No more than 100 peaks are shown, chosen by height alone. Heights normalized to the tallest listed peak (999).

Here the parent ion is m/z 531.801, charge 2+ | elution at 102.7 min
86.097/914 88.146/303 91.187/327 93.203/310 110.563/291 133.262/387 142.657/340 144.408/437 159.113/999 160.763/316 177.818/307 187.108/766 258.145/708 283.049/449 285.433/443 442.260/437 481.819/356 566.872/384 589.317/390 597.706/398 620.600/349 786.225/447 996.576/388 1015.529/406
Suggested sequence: SVAAIADFIR
ID confidence: 0.90
Theoretical neutral mass: 1061.5869 Da
Share of listed intensity explained: 35%
Backbone bonds with an ion: 3 of 9
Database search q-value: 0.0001
Species: Sparus aurata
Residues whose order the peaks leave open: S1-V2, A4-I5, A6-R10
What each peak is: a2 = 159.113; Imm-L/I = 86.097; b2 = 187.108; b3 = 258.145; b5 = 442.260

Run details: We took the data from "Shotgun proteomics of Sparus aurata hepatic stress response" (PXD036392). In terms of species, the sample is from Sparus aurata. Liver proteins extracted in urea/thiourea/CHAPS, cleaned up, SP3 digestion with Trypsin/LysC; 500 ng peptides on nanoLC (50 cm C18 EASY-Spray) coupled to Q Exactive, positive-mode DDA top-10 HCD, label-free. For digestion, trypsin was used. Instrument: Q Exactive.